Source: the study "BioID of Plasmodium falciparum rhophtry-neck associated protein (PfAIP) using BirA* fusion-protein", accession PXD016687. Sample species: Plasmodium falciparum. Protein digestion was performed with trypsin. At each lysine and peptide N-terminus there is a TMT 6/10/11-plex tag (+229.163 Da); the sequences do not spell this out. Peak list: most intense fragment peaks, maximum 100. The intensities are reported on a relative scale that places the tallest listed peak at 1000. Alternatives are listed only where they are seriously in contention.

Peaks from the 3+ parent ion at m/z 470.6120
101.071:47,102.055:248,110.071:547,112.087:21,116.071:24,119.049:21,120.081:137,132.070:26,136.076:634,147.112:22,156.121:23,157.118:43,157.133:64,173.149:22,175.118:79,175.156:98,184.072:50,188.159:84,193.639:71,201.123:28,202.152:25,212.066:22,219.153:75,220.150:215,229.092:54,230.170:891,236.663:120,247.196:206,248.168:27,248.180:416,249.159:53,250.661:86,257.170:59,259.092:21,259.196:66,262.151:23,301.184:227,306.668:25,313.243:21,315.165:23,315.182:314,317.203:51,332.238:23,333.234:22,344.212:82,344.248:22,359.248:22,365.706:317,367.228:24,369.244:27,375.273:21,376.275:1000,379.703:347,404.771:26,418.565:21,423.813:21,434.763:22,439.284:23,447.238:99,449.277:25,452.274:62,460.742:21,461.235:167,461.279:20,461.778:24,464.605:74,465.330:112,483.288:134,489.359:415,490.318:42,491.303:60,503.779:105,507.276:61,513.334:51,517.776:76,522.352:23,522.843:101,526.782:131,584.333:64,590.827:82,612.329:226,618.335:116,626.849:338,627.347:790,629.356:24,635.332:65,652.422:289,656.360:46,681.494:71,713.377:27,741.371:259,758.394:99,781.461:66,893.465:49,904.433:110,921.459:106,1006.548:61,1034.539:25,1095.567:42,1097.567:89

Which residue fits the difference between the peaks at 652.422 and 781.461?
The residue mass of glutamate (E) is 129.043, which matches the gap of 129.039.

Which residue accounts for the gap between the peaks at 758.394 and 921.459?
Observed 163.065, residue mass 163.063, matched to tyrosine (Y).

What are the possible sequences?
- RNEEYIK (prob. 0.99)

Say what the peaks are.
* 102.055 = immonium E
* 112.087 = immonium R-NH3
* 136.076 = immonium Y
* 193.639 = b(1)^2
* 230.170 = whole tag
* 250.661 = b(2)^2
* 259.092 = internal EE
* 306.668 = b(3)-NH3^2
* 315.182 = b(3)^2
* 359.248 = y(1)-NH3
* 376.275 = y(1)
* 379.703 = b(4)^2
* 461.235 = b(5)^2
* 464.605 = precursor-H2O^3
* 483.288 = b(2)-NH3
* 489.359 = y(2)
* 503.779 = y(6)-H2O^2
* 517.776 = b(6)^2
* 612.329 = b(3)-NH3
* 629.356 = b(3)
* 652.422 = y(3)
* 741.371 = b(4)-NH3
* 758.394 = b(4)
* 781.461 = y(4)
* 893.465 = a(5)
* 904.433 = b(5)-NH3
* 921.459 = b(5)
* 1006.548 = y(6)-H2O
* 1034.539 = b(6)

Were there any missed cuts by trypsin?
Missed cleavage count: 1; located after R1.

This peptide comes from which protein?
Uncharacterized protein (PF3D7_0710200, Q8IBY8), residues 33 to 39.

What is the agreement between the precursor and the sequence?
Theoretical m/z 470.6099; mass error +4.4 ppm.